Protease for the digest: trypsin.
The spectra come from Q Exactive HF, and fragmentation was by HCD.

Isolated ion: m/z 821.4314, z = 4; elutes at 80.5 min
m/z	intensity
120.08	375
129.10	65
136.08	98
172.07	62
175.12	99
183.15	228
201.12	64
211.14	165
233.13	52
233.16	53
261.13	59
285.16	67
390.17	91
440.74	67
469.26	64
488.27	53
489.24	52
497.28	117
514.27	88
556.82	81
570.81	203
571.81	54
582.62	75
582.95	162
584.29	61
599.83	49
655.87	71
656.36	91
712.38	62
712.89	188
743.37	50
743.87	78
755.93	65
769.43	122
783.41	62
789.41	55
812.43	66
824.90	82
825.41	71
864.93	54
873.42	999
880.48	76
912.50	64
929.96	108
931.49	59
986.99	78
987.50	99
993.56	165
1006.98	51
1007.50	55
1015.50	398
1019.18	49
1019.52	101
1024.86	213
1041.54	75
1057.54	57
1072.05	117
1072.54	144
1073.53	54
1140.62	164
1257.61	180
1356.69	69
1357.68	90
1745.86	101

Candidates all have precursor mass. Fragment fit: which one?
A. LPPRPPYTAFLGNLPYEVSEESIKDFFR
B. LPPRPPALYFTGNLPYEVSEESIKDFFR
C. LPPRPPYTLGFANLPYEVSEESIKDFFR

Choice A, LPPRPPYTAFLGNLPYEVSEESIKDFFR.

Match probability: 90%
Labelled peaks: 175.12 y1; 469.26 y3; 584.29 y4; 712.38 y5; 912.50 y7; 1041.54 y8; 1257.61 y10; 1356.69 y11; 743.37 y12²⁺; 824.90 y13²⁺; 1745.86 y14; 873.42 y14²⁺; 582.62 y14³⁺; 929.96 y15²⁺; 986.99 y16²⁺; 1015.50 y17²⁺; 1072.05 y18²⁺; 1024.86 y26³⁺; 211.14 b2; 993.56 b9; 497.28 b9²⁺; 1140.62 b10; 570.81 b10²⁺; 655.87 b12²⁺; 712.89 b13²⁺; 769.43 b14²⁺; 1006.98 y17-NH3²⁺; 488.27 b9-H2O²⁺; 183.15 a2; 172.07 int(GN); 201.12 int(SI); 233.13 int(PY-CO); 261.13 int(PY); 285.16 int(LGN); 390.17 int(PYE); 489.24 int(PYEV); 514.27 int(RPPY); 120.08 immonium F; 136.08 immonium Y; 743.87 y12²⁺ M+1; 1357.68 y11 M+1